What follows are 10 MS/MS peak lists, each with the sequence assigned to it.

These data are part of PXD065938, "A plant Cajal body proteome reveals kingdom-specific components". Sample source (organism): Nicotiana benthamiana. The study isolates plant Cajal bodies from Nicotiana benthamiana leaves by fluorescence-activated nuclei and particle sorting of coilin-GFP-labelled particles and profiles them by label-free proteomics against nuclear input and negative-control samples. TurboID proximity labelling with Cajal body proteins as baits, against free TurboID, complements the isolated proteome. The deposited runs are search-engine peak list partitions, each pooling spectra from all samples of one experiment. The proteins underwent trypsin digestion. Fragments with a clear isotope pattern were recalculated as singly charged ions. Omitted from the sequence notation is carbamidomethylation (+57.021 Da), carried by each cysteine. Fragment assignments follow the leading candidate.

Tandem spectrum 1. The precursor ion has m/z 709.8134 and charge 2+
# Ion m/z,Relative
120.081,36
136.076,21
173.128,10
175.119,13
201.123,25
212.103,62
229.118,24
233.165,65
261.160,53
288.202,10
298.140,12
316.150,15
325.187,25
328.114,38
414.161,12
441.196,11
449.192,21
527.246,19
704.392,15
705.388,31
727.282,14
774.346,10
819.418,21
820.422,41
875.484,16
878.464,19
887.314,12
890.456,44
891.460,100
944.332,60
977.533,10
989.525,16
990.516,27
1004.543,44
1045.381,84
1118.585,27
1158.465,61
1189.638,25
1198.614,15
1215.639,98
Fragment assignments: 1045.381 (y9), 233.165 (a2), 1158.465 (y10), 944.332 (y8), 261.160 (b2), 120.081 (imm. F), 136.076 (imm. Y), 449.192 (y4), 727.282 (y6), 175.119 (y1), 887.314 (y7)
Rank 1: FILTGCYDGCGR
Confidence in the match: 0.99
Modifications: only the fixed ones

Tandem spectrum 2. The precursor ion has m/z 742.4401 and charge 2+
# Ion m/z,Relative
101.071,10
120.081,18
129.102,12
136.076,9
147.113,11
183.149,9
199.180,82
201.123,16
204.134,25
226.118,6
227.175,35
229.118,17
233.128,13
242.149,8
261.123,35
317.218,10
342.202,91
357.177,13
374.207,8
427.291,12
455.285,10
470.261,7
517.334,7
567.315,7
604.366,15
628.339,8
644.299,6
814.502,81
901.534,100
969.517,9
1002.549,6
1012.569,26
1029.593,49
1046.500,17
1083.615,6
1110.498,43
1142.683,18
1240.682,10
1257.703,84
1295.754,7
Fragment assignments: 901.534 (y9), 342.202 (b3), 1257.703 (y12), 199.180 (a2), 814.502 (y8), 1029.593 (y10), 227.175 (b2), 1012.569 (y10-NH3), 204.134 (y2), 1142.683 (y11), 229.118 (internal-ID), 201.123 (internal-IS), 604.366 (y6), 357.177 (internal-DLQ), 427.291 (a4), 129.102 (y1-H2O), 147.113 (y1), 317.218 (y3), 455.285 (b4), 101.071 (imm. Q), 1240.682 (y12-NH3), 242.149 (internal-LQ), 470.261 (internal-IDLQ), 517.334 (y5)
Rank 1: LIDLQSPISSLIGK
Confidence in the match: 0.99
Modifications: none

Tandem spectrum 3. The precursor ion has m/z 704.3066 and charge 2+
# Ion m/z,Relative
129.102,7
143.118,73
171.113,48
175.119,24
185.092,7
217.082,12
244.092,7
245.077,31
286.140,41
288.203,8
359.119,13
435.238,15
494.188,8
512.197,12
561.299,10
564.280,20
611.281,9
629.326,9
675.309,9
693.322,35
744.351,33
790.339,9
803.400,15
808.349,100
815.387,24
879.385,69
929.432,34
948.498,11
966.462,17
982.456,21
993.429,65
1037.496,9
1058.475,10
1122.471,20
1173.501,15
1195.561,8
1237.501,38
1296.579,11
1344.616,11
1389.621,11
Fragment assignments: 808.349 (y6), 143.118 (a2), 879.385 (y7), 993.429 (y8), 171.113 (b2), 286.140 (b3), 1237.501 (y10), 693.322 (y5), 929.432 (y8-CH4SO), 744.351 (y6-CH4SO), 245.077 (internal-DE), 815.387 (y7-CH4SO), 175.119 (y1), 1122.471 (y9), 564.280 (y4), 435.238 (y3), 1173.501 (y10-CH4SO), 359.119 (internal-DEN), 217.082 (internal-DE-CO), 512.197 (b5-NH3), 1058.475 (y9-CH4SO), 675.309 (y5-H2O), 629.326 (y5-CH4SO), 790.339 (y6-H2O), 288.203 (y2), 244.092 (internal-EN)
Rank 1: GLDENADEEM(+15.99)LR
Confidence in the match: 0.99
Modifications: oxidation on M10

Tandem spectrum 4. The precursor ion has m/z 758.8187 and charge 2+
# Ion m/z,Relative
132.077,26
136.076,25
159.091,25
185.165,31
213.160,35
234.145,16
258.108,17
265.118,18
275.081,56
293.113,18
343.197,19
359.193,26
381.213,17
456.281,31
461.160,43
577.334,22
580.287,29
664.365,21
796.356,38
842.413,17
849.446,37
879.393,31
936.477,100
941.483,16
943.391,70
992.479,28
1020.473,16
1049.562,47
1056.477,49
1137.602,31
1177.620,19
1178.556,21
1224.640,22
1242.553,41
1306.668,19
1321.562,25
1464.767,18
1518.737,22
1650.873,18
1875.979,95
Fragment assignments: 943.391 (y9), 275.081 (b2), 1056.477 (y10), 461.160 (b3), 1242.553 (y11), 796.356 (y8), 879.393 (y9-CH4SO), 580.287 (y6), 992.479 (y10-CH4SO), 159.091 (imm. W), 1178.556 (y11-CH4SO)
Rank 1: NCWIM(+15.99)TDGFSGGR
Confidence in the match: 0.90
Modifications: oxidation on M5

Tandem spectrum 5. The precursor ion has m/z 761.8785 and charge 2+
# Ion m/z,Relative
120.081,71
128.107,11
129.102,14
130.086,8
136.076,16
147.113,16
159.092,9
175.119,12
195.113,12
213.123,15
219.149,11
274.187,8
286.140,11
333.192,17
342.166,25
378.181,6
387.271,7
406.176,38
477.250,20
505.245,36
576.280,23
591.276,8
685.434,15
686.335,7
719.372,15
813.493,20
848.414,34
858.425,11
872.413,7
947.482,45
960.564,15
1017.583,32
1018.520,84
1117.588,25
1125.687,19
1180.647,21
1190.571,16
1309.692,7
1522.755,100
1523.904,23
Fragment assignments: 1522.755 (prec), 1018.520 (y8), 120.081 (imm. F), 947.482 (y7), 406.176 (b3), 505.245 (b4), 848.414 (y6), 1117.588 (y9), 576.280 (b5), 477.250 (a4), 333.192 (y2), 147.113 (y1), 1190.571 (b10), 719.372 (y5), 129.102 (y1-H2O), 159.092 (imm. W), 130.086 (y1-NH3), 591.276 (y4), 378.181 (a3)
Rank 1: (-17.03)-QFFVAVEKEEWK
Confidence in the match: 0.90
Modifications: cyclisation to pyroglutamate on the N-terminus

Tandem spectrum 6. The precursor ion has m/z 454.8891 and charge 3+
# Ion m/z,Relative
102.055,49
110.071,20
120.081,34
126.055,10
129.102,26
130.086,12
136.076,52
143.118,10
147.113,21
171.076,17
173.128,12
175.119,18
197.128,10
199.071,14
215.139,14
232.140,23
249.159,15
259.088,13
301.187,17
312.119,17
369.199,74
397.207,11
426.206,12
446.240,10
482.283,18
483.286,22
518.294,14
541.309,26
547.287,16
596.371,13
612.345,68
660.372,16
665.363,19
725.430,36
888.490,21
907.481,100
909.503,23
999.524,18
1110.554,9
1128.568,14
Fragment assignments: 612.345 (y6), 136.076 (imm. Y), 102.055 (a1), 725.430 (y7), 541.309 (y5), 129.102 (y1-H2O), 888.490 (y8), 147.113 (y1), 110.071 (imm. H), 999.524 (y9-H2O), 1128.568 (y10-H2O), 199.071 (b2-H2O), 130.086 (y1-NH3)
Rank 1: ESEEYLASHGLK
Confidence in the match: 0.90
Modifications: none

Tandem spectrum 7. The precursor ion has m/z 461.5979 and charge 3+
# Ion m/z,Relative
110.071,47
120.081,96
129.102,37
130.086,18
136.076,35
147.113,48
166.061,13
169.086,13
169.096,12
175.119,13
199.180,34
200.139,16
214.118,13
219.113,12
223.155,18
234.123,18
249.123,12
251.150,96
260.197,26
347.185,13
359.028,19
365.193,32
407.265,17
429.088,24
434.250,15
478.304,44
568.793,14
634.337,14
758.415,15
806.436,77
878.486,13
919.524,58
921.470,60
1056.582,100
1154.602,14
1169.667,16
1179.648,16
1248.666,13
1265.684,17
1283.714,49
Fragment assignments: 1056.582 (y10), 120.081 (imm. F), 251.150 (internal-LH), 806.436 (y8), 919.524 (y9), 1283.714 (y12), 147.113 (y1), 110.071 (imm. H), 478.304 (y4), 129.102 (y1-H2O), 365.193 (internal-NLH), 260.197 (y2), 223.155 (internal-LH-CO), 130.086 (y1-NH3), 407.265 (y3), 1169.667 (y11), 214.118 (b2), 219.113 (internal-AF)
Rank 1: VNLHIGDGVAFLK
Confidence in the match: 0.99
Modifications: none

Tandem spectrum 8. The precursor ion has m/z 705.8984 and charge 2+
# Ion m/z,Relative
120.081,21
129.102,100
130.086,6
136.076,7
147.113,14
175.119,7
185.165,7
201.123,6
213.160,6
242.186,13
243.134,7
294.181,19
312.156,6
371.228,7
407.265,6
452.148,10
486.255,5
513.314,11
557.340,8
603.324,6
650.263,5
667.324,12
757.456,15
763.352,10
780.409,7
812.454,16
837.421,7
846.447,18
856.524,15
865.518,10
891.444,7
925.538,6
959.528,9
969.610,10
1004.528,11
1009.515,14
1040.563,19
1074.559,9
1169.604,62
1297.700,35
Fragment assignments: 129.102 (y1-H2O), 1169.604 (y9), 1297.700 (y10), 120.081 (imm. F), 294.181 (y2), 1040.563 (y8), 812.454 (y6), 147.113 (y1), 242.186 (b2), 1004.528 (b8), 243.134 (internal-EI), 136.076 (imm. Y), 371.228 (b3), 891.444 (b7), 407.265 (y3), 925.538 (y7), 130.086 (y1-NH3), 486.255 (b4)
Rank 1: LKEDIYEIIFK
Confidence in the match: 0.99
Modifications: none

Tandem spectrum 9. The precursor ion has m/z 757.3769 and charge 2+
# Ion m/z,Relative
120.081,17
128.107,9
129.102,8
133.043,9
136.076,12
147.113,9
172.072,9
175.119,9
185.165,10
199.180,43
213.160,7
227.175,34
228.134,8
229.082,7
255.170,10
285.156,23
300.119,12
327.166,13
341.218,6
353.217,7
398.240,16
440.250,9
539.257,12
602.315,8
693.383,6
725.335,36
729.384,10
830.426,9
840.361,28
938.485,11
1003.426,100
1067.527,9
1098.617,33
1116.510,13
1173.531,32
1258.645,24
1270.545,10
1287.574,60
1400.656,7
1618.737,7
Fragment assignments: 1003.426 (y7), 1287.574 (y10), 199.180 (a2), 725.335 (y5), 227.175 (b2), 1173.531 (y9), 840.361 (y6), 285.156 (internal-ING), 398.240 (b4), 1116.510 (y8), 539.257 (y4), 136.076 (imm. Y), 1270.545 (y10-NH3), 172.072 (internal-NG), 175.119 (y1), 228.134 (internal-IN), 1400.656 (y11), 341.218 (b3)
Rank 1: IINGIYDWSYNR
Confidence in the match: 0.99
Modifications: none

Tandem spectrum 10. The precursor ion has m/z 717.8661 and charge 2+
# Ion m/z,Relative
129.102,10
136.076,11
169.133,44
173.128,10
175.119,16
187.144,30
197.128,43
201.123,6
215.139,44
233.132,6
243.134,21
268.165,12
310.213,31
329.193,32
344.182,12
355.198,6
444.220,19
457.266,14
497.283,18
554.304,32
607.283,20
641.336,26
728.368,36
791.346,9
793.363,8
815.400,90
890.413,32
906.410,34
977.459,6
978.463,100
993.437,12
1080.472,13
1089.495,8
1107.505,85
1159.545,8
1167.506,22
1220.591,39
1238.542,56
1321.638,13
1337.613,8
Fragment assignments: 978.463 (y10), 815.400 (y9), 1107.505 (y11), 215.139 (b2), 197.128 (b2-H2O), 1220.591 (y12), 728.368 (y8), 329.193 (y3), 554.304 (y6), 310.213 (b3-H2O), 187.144 (a2), 641.336 (y7), 243.134 (internal-IE), 497.283 (y5), 175.119 (y1), 457.266 (b4), 1321.638 (y13), 344.182 (internal-TIE), 136.076 (imm. Y), 1089.495 (y11-H2O)
Rank 1: ITIEYSSSGPAPGR
Confidence in the match: 0.99
Modifications: none